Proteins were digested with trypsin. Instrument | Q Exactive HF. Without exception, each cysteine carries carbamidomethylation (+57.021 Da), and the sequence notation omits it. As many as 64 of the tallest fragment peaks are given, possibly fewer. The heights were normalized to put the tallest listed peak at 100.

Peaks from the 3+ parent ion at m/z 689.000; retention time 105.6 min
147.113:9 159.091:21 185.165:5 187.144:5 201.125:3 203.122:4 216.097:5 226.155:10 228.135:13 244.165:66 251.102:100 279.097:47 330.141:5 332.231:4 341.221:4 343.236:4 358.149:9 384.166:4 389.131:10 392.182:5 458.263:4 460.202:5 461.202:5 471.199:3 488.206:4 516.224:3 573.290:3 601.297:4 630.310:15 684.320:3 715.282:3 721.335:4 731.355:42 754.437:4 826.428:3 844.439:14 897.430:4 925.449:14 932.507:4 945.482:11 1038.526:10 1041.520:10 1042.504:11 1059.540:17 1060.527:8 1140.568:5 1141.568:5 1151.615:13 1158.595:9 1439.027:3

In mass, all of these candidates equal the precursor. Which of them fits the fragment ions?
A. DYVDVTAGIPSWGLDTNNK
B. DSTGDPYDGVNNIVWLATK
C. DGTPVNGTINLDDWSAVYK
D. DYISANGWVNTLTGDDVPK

The peptide is DYISANGWVNTLTGDDVPK (D).

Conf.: 99%
Ions assigned: 147.113 = y1; 159.091 = immonium W; 201.125 = int IS; 216.097 = int NT; 226.155 = y2-H2O; 244.165 = y2; 251.102 = a2; 279.097 = b2; 330.141 = int SANG; 343.236 = y3; 358.149 = int NGW; 389.131 = int TGDD; 392.182 = b3; 458.263 = y4; 461.202 = b4-H2O; 573.290 = y5; 630.310 = y6; 731.355 = y7; 826.428 = y8-H2O; 844.439 = y8; 945.482 = y9; 1041.520 = y10-H2O; 1042.504 = y10-NH3; 1059.540 = y10; 1140.568 = y11-H2O; 1141.568 = y11-NH3; 1158.595 = y11